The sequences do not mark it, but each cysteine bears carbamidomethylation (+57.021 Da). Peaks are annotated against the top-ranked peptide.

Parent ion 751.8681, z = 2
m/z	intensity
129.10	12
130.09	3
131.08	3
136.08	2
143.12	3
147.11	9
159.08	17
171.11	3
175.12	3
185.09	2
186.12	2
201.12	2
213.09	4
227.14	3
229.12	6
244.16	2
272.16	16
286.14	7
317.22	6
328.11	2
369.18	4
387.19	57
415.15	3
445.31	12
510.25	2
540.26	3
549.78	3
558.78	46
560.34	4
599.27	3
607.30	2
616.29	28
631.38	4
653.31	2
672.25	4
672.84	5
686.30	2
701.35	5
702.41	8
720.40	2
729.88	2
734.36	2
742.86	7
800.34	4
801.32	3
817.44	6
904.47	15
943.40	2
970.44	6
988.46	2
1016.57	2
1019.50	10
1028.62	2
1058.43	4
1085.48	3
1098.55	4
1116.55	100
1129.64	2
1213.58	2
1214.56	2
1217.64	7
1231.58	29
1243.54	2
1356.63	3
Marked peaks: 147.11 y1 +K; 317.22 y3 +GI; 445.31 y4 +K; 560.34 y5 +D; 631.38 y6 +A; 702.41 y7 +A; 817.44 y8 +D; 904.47 y9 +S; 1019.50 y10 +D; 510.25 y10^2; 1116.55 y11 +P; 558.78 y11^2; 1231.58 y12 +D; 616.29 y12^2; 672.84 y13^2 +I; 701.35 y14^2 +G; 159.08 b2 +TG; 272.16 b3 +I; 387.19 b4 +D; 599.27 b6 +PD; 686.30 b7 +S; 801.32 b8 +D; 943.40 b10 +AA; 1058.43 b11 +D; 1243.54 b13 +KG; 1356.63 b14 +I; 129.10 y1-18; 130.09 y1-17; 1098.55 y11-18; 549.78 y11-18^2; 1213.58 y12-18; 1214.56 y12-17; 369.18 b4-18; 131.08 a2; 244.16 a3; 742.86 p-18^2; 143.12 int(GI-28); 171.11 int(GI); 185.09 int(DP-28); 186.12 int(KG); 201.12 int(ID-28); 213.09 int(DP); 229.12 int(ID); 286.14 int(GID); 328.11 int(DPD); 415.15 int(DPDS)
Ranked matches:
- TGIDPDSDAADKGIK: 0.99
PTMs: none
Error: -2.9 ppm
Explained intensity: 90%
Cleavage: one end was not made by the enzyme

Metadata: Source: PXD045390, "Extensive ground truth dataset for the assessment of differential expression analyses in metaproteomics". Enzyme used for proteolysis: trypsin. Note that the data were acquired on Orbitrap Exploris 480 with HCD fragmentation.